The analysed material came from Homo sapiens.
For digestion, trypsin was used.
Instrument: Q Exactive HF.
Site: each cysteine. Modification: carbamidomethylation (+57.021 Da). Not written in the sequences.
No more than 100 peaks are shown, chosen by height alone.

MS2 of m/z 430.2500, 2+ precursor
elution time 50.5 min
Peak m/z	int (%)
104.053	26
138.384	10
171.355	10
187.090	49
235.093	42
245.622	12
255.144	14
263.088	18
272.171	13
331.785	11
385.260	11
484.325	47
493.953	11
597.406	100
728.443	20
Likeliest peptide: MMLVLPR
Certainty: 99%
Alternatives: none found
Chemical formula: C38H70N10O8S2; Precursor error: +4.1 ppm; Share of listed intensity explained: 74%; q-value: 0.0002; Taxon: Homo sapiens; Order taken from the database: P6-R7
Explained peaks: immonium M (104.053); a_2 (235.093); y_2-NH3 (255.144); b_2 (263.088); y_2 (272.171); y_3 (385.260); y_4 (484.325); y_5 (597.406); y_6 (728.443)